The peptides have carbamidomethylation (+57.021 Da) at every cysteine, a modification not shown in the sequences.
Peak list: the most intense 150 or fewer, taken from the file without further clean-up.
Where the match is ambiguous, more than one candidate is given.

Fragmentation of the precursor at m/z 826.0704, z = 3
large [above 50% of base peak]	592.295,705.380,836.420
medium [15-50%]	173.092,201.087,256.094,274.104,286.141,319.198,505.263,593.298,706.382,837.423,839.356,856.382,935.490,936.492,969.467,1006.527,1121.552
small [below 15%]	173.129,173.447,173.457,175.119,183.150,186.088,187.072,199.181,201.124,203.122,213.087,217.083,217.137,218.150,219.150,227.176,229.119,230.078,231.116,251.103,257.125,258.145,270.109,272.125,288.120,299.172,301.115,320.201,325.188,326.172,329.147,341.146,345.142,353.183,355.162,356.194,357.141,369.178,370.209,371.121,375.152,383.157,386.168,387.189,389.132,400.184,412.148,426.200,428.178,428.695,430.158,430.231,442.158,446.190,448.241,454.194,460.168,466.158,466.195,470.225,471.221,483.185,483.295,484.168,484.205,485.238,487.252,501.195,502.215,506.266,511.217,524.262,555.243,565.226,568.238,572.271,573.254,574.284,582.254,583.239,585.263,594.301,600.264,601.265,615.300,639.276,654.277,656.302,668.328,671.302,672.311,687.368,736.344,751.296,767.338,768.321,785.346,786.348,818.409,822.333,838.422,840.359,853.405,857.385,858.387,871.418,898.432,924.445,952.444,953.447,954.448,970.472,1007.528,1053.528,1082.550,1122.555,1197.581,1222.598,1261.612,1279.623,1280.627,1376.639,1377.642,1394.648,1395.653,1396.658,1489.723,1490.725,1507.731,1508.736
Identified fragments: 218.150 y2; 319.198 y3; 448.241 y4; 505.263 y5; 592.295 y6; 705.380 y7; 836.420 y8; 935.490 y9; 1006.527 y10; 1121.552 y11; 1222.598 y12; 1279.623 y13; 1394.648 y14; 1507.731 y15; 201.087 b2; 272.125 b3; 386.168 b4; 501.195 b5; 600.264 b6; 671.302 b7; 785.346 b8; 856.382 b9; 969.467 b10; 1082.550 b11; 1197.581 b12; 201.124 y2-NH3; 430.231 y4-H2O; 487.252 y5-H2O; 574.284 y6-H2O; 687.368 y7-H2O; 818.409 y8-H2O; 1261.612 y13-H2O; 1376.639 y14-H2O; 1489.723 y15-H2O; 483.185 b5-H2O; 484.168 b5-NH3; 582.254 b6-H2O; 583.239 b6-NH3; 654.277 b7-NH3; 767.338 b8-H2O; 768.321 b8-NH3; 839.356 b9-NH3; 952.444 b10-NH3; 173.092 a2; 572.271 a6; 186.088 AN internal; 187.072 DA internal; 199.181 IL-CO internal; 203.122 VM-CO internal; 217.083 TD internal; 227.176 IL internal; 229.119 LD internal; 230.078 ND internal; 231.116 VM internal; 256.094 DGT-H2O internal; 257.125 ANA internal; 258.145 LSG internal; 270.109 TDA-H2O internal; 274.104 DGT internal; 286.141 DVA internal; 288.120 TDA internal; 299.172 NAI internal; 301.115 AND internal; 329.147 NDV internal; 345.142 GTDA internal; 356.194 VANA internal; 370.209 ANAI internal; 375.152 SGET internal; 387.189 LDGT internal; 389.132 DGTD internal; 400.184 ANDV internal; 430.158 EAND internal; 320.201 y3 M+1; 506.266 y5 M+1; 593.298 y6 M+1; 594.301 y6 M+2; 601.265 b6 M+1; 672.311 b7 M+1; 706.382 y7 M+1; 786.348 b8 M+1; 837.423 y8 M+1; 838.422 y8 M+2; 840.359 b9-NH3 M+1; 857.385 b9 M+1; 858.387 b9 M+2; 936.492 y9 M+1; 953.447 b10-NH3 M+1; 954.448 b10-NH3 M+2; 970.472 b10 M+1; 1007.528 y10 M+1; 1122.555 y11 M+1; 1280.627 y13 M+1; 1377.642 y14-H2O M+1; 1395.653 y14 M+1; 1396.658 y14 M+2; 1490.725 y15-H2O M+1; 1508.736 y15 M+1
Suggested sequence: AEANDVANAILDGTDAVMLSGETAK
Chance of being right: 0.50
Other possibilities: AEANDVANAIIDGTDAVMLSGETAK - 0.50
Mass alone cannot separate the I and L versions.

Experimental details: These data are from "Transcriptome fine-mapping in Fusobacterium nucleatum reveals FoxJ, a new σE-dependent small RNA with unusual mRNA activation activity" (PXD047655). Biological source: Fusobacterium nucleatum subsp. nucleatum ATCC 23726. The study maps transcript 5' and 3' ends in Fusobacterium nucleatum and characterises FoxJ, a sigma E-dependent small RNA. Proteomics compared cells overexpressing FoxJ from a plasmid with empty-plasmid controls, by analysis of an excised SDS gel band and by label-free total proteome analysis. Experimental condition: strain: ATCC 23726; material: cells; genome: NZ_CP028109.1. Enzymatic digestion was performed using trypsin. Instrument: Orbitrap Fusion (fragmentation by HCD).